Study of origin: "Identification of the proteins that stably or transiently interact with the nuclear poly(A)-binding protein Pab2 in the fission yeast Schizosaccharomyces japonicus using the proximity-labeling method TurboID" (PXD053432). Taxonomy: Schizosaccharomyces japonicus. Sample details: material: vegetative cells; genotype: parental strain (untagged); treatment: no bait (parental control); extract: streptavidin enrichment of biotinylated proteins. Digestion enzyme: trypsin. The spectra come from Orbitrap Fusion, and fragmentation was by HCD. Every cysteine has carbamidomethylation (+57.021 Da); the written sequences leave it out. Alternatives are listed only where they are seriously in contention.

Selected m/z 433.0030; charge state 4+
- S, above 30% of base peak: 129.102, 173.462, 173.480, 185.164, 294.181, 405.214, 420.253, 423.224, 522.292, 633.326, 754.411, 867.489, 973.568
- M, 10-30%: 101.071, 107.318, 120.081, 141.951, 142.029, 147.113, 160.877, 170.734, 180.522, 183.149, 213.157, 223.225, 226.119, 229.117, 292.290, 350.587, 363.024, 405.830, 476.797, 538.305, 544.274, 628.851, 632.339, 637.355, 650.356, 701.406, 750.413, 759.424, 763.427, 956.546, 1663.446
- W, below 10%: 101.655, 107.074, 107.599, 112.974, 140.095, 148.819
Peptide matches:
  VIDKDGKPLLQVEFK (0.99)
Precursor error: +0.4 ppm | Explained intensity: 54% | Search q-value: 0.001 | Protein: Heat shock protein S (SJAG_01186, B6JZZ7) | Residues: 92-106 | Organism: Schizosaccharomyces japonicus | Observed mass: 1727.983 Da
Interpreted peaks: y1 147.113, y2 294.181, y3 423.224, y4 522.292, y5 650.356, y6 763.427, y8 973.568, y11^2 637.355, y12^2 701.406, b2 213.157, y1-H2O 129.102, y3-H2O 405.214, y5-H2O 632.339, y5-NH3 633.326, y8-NH3 956.546, y11-NH3^2 628.851, y13-NH3^2 750.413, a2 185.164, internal ID 229.117, imm(Q) 101.071, imm(F) 120.081